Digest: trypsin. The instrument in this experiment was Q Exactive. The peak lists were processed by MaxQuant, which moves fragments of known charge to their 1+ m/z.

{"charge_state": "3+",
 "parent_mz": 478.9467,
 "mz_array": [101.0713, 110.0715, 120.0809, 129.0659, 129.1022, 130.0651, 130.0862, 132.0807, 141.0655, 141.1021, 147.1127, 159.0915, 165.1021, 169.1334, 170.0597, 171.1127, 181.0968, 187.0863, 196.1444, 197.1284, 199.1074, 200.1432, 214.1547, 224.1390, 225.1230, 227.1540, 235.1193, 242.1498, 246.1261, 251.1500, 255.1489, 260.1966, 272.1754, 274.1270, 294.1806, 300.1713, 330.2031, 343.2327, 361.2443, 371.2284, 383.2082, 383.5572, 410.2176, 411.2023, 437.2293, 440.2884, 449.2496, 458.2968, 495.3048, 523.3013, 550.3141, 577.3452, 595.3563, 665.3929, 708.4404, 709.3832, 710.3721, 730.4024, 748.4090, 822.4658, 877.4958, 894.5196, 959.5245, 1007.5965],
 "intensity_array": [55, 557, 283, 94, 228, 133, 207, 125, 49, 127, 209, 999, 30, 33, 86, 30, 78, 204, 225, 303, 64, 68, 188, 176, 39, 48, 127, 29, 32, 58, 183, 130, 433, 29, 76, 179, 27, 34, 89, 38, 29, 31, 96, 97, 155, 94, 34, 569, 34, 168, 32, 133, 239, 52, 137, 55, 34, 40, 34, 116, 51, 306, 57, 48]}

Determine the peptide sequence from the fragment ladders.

The precursor m/z of 478.9467 at charge 3+ translates to a neutral mass of 1433.818 Da.

With water plus a proton (19.018) as the starting point, the y ladder from the C-terminus reads:
y1 147.1127: +128.0949 = K
y2 260.1966: +113.0839 = L/I
y3 361.2443: +101.0477 = T
y4 458.2968: +97.0525 = P
y5 595.3563: +137.0595 = H
y6 708.4404: +113.0841 = L/I
y7 894.5196: +186.0792 = W
y8 1007.5965: +113.0769 = L/I
Final y -> MH+: 427.23 = residues left unassigned

Combined: {427.23}LWLHPTLK. These steps give only the mass of each gap. Leu and Ile weigh the same, so both are written L.

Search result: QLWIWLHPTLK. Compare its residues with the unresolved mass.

QLW weighs 427.222, for the gap of 427.23.
Total: 1433.818 Da calculated, 1433.818 Da from the precursor.

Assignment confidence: 99%
Fragment matches: 147.1127: y1, 260.1966: y2, 361.2443: y3, 458.2968: y4, 595.3563: y5, 708.4404: y6, 894.5196: y7, 1007.5965: y8, 242.1498: b2, 129.1022: y1-H2O, 130.0862: y1-NH3, 343.2327: y3-H2O, 440.2884: y4-H2O, 577.3452: y5-H2O, 877.4958: y7-NH3, 495.3048: y8-H2O++, 224.1390: b2-H2O, 225.1230: b2-NH3, 410.2176: b3-H2O, 411.2023: b3-NH3, 523.3013: b4-H2O, 709.3832: b5-H2O, 710.3721: b5-NH3, 822.4658: b6-H2O, 959.5245: b7-H2O, 101.0713: a1, 214.1547: a2, 171.1127: int(PT-CO), 181.0968: int(PT-H2O), 199.1074: int(PT), 235.1193: int(HP), 251.1500: int(LH), 272.1754: int(LW-CO), 300.1713: int(LW), 437.2293: int(WLH), 449.2496: int(LHPT), 550.3141: int(IWLH), 110.0715: imm H, 159.0915: imm W